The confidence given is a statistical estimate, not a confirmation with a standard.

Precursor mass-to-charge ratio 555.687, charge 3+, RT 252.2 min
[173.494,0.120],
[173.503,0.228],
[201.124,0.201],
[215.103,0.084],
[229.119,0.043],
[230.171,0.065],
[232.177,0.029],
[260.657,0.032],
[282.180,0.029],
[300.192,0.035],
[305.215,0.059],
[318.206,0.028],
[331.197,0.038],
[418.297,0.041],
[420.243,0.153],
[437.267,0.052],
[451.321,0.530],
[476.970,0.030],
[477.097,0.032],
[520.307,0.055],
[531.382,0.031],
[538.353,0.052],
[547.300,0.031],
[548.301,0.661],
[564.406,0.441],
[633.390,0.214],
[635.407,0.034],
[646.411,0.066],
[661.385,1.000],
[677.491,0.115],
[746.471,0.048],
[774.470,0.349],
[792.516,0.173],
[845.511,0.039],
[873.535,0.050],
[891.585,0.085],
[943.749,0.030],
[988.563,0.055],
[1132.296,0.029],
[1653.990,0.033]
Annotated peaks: b3 661.385, b2 548.301, y1 451.321, y2 564.406, b4 774.470, a3 633.390, internal DL-CO 201.124, y4 792.516, b1 420.243, y3 677.491, y5 891.585, internal VD 215.103, cleaved tag 305.215, b6 988.563, a2 520.307, b5 873.535, a4 746.471, internal DL 229.119
Sequence: (+304.21)-DQLIVDLLK(+304.21) [high]
Calculated mass: 1664.0370 Da
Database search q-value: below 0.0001
Neutral mass: 1664.039 Da
Stretches of unproven order: none

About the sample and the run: This sample is of Mus musculus origin. Proteins were subjected to digestion with trypsin. MS instrument: Orbitrap Fusion | fragmentation: HCD.